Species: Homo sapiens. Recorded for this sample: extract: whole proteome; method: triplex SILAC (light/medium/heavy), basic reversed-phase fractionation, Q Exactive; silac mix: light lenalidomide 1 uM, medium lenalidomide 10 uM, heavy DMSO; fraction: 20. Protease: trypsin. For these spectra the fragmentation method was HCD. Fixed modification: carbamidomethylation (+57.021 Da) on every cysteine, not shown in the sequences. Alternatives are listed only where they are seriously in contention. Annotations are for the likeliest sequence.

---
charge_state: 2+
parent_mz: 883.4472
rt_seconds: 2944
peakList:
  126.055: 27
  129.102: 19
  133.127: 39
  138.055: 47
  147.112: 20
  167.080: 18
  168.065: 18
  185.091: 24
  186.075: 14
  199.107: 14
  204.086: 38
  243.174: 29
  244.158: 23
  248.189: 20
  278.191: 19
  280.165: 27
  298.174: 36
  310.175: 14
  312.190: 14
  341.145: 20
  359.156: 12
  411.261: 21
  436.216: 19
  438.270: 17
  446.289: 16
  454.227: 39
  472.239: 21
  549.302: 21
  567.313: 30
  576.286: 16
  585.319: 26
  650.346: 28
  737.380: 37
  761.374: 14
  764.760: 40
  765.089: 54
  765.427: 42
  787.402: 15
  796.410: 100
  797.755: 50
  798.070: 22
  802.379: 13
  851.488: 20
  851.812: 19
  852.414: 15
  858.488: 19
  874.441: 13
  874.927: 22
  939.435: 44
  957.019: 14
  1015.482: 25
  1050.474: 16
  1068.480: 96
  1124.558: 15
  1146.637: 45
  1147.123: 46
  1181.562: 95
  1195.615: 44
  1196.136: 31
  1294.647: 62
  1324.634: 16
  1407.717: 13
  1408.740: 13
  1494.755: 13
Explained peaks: y1 at 147.11, y2 at 310.18, y3 at 438.27, y5 at 650.35, y6 at 737.38, y7 at 852.41, y8 at 939.44, y9 at 1068.48, y10 at 1181.56, y11 at 1294.65, y12 at 1407.72, y13 at 1494.76, y14^2+ at 796.41, b4 at 359.16, b5 at 472.24, b6 at 585.32, y1-H2O at 129.10, y9-H2O at 1050.47, y14-H2O^2+ at 787.40, b4-H2O at 341.15, b5-H2O at 454.23, b6-H2O at 567.31, precursor-H2O^2+ at 874.44, precursor-NH3^2+ at 874.93, int. SP-H2O at 167.08, int. SP at 185.09, int. PSL-H2O at 280.17, int. PSL at 298.17, int. PSLL at 411.26
Sequence: SSPSLLIESDSPDKYK
Conf.: 99%
PTMs: none; Theoretical neutral mass: 1764.8782 Da; Precursor error: +1.0 ppm; Share of listed intensity explained: 50%; Backbone bonds with an ion: 13 of 15; Protein match: FYVE, RhoGEF and PH domain-containing protein 5 (FGD5, Q6ZNL6); Protein's organism: Homo sapiens; Precursor neutral mass: 1764.880 Da; Stretches of unproven order: P12-D13